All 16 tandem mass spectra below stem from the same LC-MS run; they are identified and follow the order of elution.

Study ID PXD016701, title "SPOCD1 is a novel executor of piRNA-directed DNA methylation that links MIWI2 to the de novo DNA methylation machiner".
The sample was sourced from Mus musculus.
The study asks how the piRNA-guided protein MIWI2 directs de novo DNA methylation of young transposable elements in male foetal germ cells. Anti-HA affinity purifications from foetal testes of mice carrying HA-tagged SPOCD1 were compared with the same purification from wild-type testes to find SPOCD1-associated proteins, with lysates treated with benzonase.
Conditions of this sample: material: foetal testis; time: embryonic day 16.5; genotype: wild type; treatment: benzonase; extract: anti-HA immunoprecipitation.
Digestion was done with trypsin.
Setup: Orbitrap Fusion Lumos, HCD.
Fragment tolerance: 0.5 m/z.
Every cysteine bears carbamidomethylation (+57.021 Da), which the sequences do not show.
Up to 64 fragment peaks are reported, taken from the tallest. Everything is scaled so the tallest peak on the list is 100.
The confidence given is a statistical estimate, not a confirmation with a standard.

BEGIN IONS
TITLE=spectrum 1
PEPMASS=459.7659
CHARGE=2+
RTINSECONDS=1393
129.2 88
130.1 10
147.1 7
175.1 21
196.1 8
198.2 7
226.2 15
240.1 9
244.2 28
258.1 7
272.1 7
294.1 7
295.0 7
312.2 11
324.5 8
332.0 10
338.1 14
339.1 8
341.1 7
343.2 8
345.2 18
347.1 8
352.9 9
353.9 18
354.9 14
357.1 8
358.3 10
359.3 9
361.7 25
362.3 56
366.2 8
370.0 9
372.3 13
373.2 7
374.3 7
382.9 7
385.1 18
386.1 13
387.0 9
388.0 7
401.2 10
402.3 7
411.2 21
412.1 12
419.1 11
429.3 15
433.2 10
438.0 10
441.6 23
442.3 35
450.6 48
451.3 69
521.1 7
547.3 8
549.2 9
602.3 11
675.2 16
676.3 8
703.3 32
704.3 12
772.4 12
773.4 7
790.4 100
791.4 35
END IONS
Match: KSTTEKPK - 0.99
Backbone bonds with an ion: 6 of 7; Observed mass: 917.517 Da
Assigned peaks:
ion	m/z
y1	147.1
y2	244.2
y3	372.3
y5	602.3
y6	703.3
y7	790.4
b5	547.3
b6	675.2
b7	772.4
y1-H2O	129.2
y2-H2O	226.2
b2-H2O	198.2
b4-NH3	401.2
p-H2O++	450.6
b6 M+1	676.3
y6 M+1	704.3
y7 M+1	791.4

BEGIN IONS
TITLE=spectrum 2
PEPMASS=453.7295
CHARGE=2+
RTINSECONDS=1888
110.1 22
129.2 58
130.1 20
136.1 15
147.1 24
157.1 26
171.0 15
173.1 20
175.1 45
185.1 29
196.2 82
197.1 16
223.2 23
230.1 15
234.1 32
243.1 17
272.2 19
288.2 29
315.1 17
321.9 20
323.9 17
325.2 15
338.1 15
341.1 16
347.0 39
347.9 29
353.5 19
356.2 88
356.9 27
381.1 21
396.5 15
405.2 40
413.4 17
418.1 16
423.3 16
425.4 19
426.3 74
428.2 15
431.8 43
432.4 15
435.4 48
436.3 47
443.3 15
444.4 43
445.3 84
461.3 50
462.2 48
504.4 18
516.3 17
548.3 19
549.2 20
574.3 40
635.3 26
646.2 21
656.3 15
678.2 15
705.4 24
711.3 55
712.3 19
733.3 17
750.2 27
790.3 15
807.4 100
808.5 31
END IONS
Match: VGDSGGSISK - 0.99
Backbone bonds with an ion: 6 of 9; Observed mass: 905.444 Da
Assigned peaks:
ion	m/z
y1	147.1
y2	234.1
y6	548.3
y7	635.3
y8	750.2
y9	807.4
b2	157.1
b3	272.2
y8-NH3	733.3
b4-H2O	341.1
a2 or y1-H2O	129.2
p-H2O++	444.4
y9 M+1	808.5

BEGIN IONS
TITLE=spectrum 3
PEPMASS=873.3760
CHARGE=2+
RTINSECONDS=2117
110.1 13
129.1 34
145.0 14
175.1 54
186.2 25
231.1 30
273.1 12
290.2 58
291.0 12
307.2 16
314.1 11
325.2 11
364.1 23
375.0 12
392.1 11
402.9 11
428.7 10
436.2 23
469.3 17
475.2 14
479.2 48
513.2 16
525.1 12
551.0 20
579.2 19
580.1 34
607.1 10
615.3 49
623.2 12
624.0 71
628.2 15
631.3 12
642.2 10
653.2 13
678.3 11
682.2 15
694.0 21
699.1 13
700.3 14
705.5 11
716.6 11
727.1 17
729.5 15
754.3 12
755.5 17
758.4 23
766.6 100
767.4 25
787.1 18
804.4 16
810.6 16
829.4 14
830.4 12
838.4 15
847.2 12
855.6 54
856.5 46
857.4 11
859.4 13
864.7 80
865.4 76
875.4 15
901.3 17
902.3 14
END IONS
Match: SSGKHYGQFTCEGCK - 0.90
Backbone bonds with an ion: 7 of 14; Observed mass: 1744.737 Da
Assigned peaks:
ion	m/z
y2	307.2
y3	364.1
y5	653.2
y6	754.3
y7	901.3
y11++	694.0
b2	175.1
y1-H2O	129.1
y4-H2O	475.2
b5-H2O	479.2
b6-H2O	642.2
b7-NH3	700.3
p-H2O++	864.7
p-NH3++	865.4
H immonium	110.1

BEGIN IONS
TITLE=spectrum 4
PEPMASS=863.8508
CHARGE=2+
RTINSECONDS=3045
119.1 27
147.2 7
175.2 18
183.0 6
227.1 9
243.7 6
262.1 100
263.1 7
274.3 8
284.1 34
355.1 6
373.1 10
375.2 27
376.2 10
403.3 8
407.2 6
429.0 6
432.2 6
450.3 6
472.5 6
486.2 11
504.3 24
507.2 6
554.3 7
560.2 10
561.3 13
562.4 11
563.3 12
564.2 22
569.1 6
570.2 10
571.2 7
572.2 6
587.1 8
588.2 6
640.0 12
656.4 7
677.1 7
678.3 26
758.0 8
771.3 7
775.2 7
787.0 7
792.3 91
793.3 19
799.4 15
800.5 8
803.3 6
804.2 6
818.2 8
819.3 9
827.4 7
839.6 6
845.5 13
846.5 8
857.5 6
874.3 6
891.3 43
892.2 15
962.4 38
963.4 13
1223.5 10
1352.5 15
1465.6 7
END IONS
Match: TCIETCAVNNGGCDR - 0.99
Backbone bonds with an ion: 11 of 14; Observed mass: 1725.687 Da
Assigned peaks:
ion	m/z
y1	175.2
y3	450.3
y4	507.2
y5	564.2
y6	678.3
y7	792.3
y8	891.3
y9	962.4
y11	1223.5
y12	1352.5
y13	1465.6
b2	262.1
b3	375.2
b4	504.3
y3-H2O	432.2
y7-NH3	775.2
y8-NH3	874.3
b4-H2O	486.2
b5-H2O	587.1
b7-NH3	819.3
y7 M+1	793.3
y8 M+1	892.2
y9 M+1	963.4

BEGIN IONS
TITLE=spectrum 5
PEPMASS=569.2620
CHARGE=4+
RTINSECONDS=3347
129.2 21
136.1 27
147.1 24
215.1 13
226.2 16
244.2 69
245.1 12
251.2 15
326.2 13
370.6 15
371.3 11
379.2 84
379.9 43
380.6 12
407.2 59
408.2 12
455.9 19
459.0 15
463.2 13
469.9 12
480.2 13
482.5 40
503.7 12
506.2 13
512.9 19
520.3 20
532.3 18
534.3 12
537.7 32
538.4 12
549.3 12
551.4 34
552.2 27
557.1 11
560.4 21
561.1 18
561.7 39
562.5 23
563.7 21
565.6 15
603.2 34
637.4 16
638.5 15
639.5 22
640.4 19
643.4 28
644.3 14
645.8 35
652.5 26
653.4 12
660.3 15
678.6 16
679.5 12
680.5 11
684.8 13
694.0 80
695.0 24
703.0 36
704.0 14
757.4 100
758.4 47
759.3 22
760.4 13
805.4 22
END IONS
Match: LHCSHCDETYTLPQNGTIK - 0.99
Backbone bonds with an ion: 9 of 18; Observed mass: 2273.019 Da
Assigned peaks:
ion	m/z
y1	147.1
y5	532.3
y6	660.3
y7	757.4
y7++	379.2
b2	251.2
b7++	455.9
b8++	520.3
b10++	652.5
b11++	703.0
b4-H2O	480.2
b9-H2O++	561.7
b11-H2O++	694.0
y6-NH3 or b10-H2O++	643.4
Y immonium	136.1
y7 M+1	758.4

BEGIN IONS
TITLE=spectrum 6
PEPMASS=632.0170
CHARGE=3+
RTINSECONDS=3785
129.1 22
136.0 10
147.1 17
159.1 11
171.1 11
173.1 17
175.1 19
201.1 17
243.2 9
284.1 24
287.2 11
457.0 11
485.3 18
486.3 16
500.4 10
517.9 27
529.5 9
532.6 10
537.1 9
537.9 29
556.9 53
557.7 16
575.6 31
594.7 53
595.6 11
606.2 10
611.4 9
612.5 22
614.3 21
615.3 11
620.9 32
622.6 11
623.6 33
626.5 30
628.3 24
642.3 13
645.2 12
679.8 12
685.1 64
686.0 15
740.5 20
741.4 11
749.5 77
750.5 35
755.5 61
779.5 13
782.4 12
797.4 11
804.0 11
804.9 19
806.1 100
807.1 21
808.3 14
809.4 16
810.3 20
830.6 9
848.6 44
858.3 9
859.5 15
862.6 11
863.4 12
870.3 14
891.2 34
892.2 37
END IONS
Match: LGIIEKQPSPEELRER - 0.99
Backbone bonds with an ion: 9 of 15; Observed mass: 1893.029 Da
Assigned peaks:
ion	m/z
y1	175.1
y9++	556.9
y10++	620.9
y11++	685.1
y12++	749.5
y13++	806.1
y14++	862.6
y14+++	575.6
y15++	891.2
y15+++	594.7
b2	171.1
b3	284.1
b7	782.4
b10++	532.6
y2-NH3 or y4++	287.2

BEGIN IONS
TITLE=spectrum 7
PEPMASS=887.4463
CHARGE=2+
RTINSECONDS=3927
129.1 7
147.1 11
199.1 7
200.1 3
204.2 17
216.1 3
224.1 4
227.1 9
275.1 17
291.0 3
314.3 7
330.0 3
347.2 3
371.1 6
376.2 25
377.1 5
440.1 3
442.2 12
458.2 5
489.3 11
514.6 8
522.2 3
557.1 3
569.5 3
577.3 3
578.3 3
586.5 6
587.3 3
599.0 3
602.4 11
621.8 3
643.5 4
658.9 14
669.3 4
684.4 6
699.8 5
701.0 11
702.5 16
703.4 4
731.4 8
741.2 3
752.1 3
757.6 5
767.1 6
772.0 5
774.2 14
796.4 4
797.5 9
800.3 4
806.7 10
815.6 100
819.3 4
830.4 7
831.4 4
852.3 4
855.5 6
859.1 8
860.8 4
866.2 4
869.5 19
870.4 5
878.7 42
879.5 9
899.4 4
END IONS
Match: GSPESKDNEVELLTAGK - 0.99
Backbone bonds with an ion: 11 of 16; Observed mass: 1772.878 Da
Assigned peaks:
ion	m/z
y1	147.1
y2	204.2
y3	275.1
y4	376.2
y5	489.3
y6	602.4
y7	731.4
y8	830.4
y12++	658.9
y13++	702.5
y15++	815.6
b4	371.1
b5	458.2
y1-H2O	129.1
b3-H2O	224.1
b5-H2O	440.1
b7-NH3	684.4
p-H2O++	878.7
y4 M+1	377.1
y8 M+1	831.4

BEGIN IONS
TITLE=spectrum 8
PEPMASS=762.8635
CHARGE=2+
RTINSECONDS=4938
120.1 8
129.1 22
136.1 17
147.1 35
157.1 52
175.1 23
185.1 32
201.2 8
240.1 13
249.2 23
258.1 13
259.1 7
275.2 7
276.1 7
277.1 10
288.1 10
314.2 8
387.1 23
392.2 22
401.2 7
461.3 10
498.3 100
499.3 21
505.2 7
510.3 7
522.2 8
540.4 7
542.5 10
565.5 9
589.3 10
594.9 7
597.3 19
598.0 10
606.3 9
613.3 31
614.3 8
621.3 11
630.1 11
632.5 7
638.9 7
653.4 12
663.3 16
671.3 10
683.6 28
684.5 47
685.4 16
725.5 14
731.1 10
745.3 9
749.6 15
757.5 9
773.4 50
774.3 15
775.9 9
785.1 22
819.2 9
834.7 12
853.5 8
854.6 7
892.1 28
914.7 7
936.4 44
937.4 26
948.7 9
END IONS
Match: AIEQM[Oxidation]YCDPLLR - 0.99
Backbone bonds with an ion: 10 of 11; Observed mass: 1523.712 Da
Assigned peaks:
ion	m/z
y1	175.1
y2	288.1
y3	401.2
y4	498.3
y5	613.3
y6	773.4
y7	936.4
y8++	542.5
y9++	606.3
b2	185.1
b3	314.2
b5	589.3
a2 or y1-H2O	157.1
Y immonium	136.1
y4 M+1	499.3
y5 M+1	614.3
y6 M+1	774.3
y7 M+1	937.4

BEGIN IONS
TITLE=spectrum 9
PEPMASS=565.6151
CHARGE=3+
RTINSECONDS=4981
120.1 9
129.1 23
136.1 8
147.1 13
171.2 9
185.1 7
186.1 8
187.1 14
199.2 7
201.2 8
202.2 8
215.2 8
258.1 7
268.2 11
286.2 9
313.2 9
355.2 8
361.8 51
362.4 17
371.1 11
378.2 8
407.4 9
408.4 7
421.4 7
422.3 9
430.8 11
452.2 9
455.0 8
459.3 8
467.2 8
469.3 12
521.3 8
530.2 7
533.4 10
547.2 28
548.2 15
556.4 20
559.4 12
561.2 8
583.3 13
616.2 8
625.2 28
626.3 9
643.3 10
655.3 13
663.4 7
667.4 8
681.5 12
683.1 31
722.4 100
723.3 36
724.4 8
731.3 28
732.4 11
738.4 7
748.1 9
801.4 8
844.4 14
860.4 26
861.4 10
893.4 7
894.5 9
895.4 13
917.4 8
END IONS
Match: GGSESGKPCIPGVFFR - 0.90
Backbone bonds with an ion: 5 of 15; Observed mass: 1693.823 Da
Assigned peaks:
ion	m/z
y3	469.3
y5	625.2
y6	722.4
y6++	361.8
y12++	683.1
b9	860.4
b9++	430.8
y3-NH3	452.2
y13-H2O++	738.4
b4-H2O or y5++	313.2
F immonium	120.1
y5 M+1	626.3
y6 M+1	723.3
b9 M+1	861.4

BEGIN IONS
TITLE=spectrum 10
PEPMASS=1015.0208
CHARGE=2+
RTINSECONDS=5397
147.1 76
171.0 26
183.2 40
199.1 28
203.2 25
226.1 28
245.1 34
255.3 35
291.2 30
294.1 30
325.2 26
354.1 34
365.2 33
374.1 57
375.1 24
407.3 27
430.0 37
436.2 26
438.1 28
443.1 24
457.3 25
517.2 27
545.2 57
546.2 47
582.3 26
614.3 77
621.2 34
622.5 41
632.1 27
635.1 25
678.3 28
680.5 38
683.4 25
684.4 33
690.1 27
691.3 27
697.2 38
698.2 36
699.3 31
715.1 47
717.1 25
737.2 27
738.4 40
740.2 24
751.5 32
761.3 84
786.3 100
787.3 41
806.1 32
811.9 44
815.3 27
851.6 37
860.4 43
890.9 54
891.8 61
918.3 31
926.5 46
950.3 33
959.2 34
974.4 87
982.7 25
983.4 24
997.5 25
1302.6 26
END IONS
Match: LPQQM[Oxidation]LQSLNVSEELQR - 0.90
Backbone bonds with an ion: 6 of 16; Observed mass: 2028.027 Da
Assigned peaks:
ion	m/z
y4	545.2
y6	761.3
y7	860.4
y8	974.4
y11	1302.6
b5	614.3
a2	183.2

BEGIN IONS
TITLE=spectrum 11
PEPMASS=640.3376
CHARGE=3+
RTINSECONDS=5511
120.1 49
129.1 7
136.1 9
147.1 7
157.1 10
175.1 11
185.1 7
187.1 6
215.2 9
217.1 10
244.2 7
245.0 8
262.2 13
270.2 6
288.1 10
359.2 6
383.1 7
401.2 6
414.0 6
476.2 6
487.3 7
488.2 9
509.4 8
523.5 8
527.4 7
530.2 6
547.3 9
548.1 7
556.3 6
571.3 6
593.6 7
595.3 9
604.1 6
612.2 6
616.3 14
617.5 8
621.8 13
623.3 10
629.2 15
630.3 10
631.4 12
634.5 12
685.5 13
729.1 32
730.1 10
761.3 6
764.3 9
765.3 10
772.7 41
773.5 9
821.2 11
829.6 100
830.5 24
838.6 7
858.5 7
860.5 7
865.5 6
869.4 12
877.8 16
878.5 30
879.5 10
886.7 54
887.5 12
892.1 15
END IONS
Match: FNNSSLRIEELQEALR - 0.99
Backbone bonds with an ion: 12 of 15; Observed mass: 1917.991 Da
Assigned peaks:
ion	m/z
y1	175.1
y2	288.1
y3	359.2
y4	488.2
y5	616.3
y7	858.5
y10++	629.2
y11++	685.5
y12++	729.1
y13++	772.7
y14++	829.6
y15++	886.7
b2	262.2
y1-H2O	157.1
y2-H2O	270.2
b2-H2O	244.2
b2-NH3	245.0
p-H2O+++	634.5
F immonium	120.1

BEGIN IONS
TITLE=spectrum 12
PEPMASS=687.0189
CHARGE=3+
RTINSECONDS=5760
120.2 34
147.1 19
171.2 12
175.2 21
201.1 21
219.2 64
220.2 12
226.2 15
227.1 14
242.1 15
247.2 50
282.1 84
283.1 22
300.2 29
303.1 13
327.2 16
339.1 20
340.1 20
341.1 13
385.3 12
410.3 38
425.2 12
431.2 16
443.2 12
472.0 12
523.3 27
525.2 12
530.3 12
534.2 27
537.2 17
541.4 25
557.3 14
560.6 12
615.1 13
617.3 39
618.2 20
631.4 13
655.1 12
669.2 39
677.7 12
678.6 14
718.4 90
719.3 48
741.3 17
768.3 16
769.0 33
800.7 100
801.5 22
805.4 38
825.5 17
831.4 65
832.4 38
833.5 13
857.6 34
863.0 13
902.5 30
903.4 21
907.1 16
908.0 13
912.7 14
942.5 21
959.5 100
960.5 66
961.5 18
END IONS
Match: FVVNPQIFTAHPDTM[Oxidation]LGR - 0.90
Backbone bonds with an ion: 8 of 17; Observed mass: 2058.035 Da
Assigned peaks:
ion	m/z
y1	175.2
y7	805.4
y8	942.5
y8++	472.0
y11++	631.4
y14++	800.7
y14+++	534.2
y15++	857.6
y16++	907.1
b2	247.2
b5	557.3
y3-H2O	327.2
b4-NH3	443.2
a2	219.2
F immonium	120.2

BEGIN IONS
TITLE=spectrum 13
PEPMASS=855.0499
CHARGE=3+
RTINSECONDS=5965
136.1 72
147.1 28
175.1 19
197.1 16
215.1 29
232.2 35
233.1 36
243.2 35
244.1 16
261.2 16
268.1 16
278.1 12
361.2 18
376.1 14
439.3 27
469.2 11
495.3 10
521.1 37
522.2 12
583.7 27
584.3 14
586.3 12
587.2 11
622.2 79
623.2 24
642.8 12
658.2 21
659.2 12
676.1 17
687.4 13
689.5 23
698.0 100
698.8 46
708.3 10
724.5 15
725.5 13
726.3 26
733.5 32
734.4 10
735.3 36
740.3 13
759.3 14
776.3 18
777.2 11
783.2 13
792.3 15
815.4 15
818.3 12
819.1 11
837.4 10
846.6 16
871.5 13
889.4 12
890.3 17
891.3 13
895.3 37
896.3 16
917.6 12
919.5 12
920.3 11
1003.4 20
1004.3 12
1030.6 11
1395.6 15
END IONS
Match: LGLGQAADYNYLAM[Oxidation]GNCITCEGR - 0.99
Backbone bonds with an ion: 13 of 22; Observed mass: 2562.128 Da
Assigned peaks:
ion	m/z
y1	175.1
y2	232.2
y3	361.2
y4	521.1
y4++	261.2
y5	622.2
y6	735.3
y7	895.3
y11++	642.8
y15++	919.5
b5	469.2
b8	726.3
b9	889.4
b11++	583.7
b13++	676.1
b8-H2O	708.3
b9-H2O	871.5
b14-H2O++	740.3
b10 or y17-H2O++	1003.4
Y immonium	136.1
y4 M+1	522.2
y5 M+1	623.2
y7 M+1	896.3

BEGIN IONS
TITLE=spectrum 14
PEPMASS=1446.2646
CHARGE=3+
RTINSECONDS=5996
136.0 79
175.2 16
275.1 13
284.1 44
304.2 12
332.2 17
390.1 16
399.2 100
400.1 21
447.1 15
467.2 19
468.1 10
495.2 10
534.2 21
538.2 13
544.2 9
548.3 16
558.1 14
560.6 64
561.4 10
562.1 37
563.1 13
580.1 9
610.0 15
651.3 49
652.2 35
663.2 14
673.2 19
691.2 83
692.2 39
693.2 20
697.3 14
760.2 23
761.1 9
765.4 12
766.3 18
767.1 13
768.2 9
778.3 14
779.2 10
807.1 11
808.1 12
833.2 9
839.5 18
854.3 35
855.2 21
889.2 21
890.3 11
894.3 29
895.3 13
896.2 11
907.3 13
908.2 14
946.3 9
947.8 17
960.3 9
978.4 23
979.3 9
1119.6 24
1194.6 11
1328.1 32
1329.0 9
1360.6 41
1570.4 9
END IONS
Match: [Acetyl]-SYPADDYESEAAYDPYAYPGDYDM[Oxidation]HTGDPKQDLAYER - 0.90
Backbone bonds with an ion: 12 of 36; Observed mass: 4335.772 Da
Assigned peaks:
ion	m/z
y1	175.2
y2	304.2
y3	467.2
y4	538.2
y5	651.3
y6	766.3
y7	894.3
y9	1119.6
y9++	560.6
y13++	765.4
b3	390.1
b6	691.2
b7	854.3
b2-H2O	275.1
b5-H2O	558.1
b6-H2O	673.2
a6	663.2
Y immonium	136.0
b6 M+1	692.2
b7 M+1	855.2
y7 M+1	895.3

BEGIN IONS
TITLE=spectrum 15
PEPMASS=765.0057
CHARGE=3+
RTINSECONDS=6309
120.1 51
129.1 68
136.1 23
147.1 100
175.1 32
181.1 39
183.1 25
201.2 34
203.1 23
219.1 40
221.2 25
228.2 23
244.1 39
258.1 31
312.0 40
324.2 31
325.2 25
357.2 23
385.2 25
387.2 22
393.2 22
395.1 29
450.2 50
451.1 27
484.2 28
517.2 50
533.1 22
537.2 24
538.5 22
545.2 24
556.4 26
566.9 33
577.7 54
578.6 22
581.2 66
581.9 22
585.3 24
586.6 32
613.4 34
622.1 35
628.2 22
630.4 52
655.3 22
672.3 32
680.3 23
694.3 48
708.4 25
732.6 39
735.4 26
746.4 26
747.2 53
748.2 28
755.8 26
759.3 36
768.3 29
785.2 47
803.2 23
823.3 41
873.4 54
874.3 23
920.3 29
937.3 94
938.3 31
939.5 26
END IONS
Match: YCAYNIGDQSAINELMQM[Oxidation]R - 0.95; else YCAYNIGDQSAINELM[Oxidation]QMR - 0.05
The peaks do not settle the modification site.
Backbone bonds with an ion: 12 of 18; Observed mass: 2291.995 Da
Assigned peaks for the leading candidate:
ion	m/z
y1	175.1
y3	450.2
y4	581.2
y5	694.3
y6	823.3
y7	937.3
b2	324.2
b3	395.1
b5	672.3
b6	785.2
b10++	586.6
b11++	622.1
b5-NH3	655.3
b6-NH3	768.3
b10-H2O++	577.7
b11-H2O++	613.4
p-H2O+++	759.3
Y immonium	136.1
y7 M+1	938.3

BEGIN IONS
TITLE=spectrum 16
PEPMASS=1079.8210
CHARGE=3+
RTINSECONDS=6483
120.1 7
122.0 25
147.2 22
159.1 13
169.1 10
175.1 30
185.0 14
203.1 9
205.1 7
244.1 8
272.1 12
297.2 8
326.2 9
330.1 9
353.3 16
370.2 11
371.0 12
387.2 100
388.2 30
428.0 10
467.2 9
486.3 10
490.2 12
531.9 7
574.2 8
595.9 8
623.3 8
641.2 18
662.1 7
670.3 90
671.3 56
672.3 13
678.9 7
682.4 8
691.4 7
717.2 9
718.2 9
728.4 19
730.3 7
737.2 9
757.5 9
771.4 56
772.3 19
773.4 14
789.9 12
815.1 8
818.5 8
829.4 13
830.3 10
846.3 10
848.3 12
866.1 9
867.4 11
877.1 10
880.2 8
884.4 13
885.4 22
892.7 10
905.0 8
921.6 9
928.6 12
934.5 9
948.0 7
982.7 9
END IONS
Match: SSPSPANSTAGTIDSDGWDTGFSDITPSVPDR - 0.90
Backbone bonds with an ion: 9 of 31; Observed mass: 3236.441 Da
Assigned peaks:
ion	m/z
y3	387.2
y4	486.3
y6	670.3
y7	771.4
y8	884.4
b3	272.1
b7	641.2
b8	728.4
b9	829.4
y8-NH3	867.4
b7-H2O	623.3
a3	244.1
y1 or b2	175.1
F immonium	120.1
W immonium	159.1
y3 M+1	388.2
y7 M+1	772.3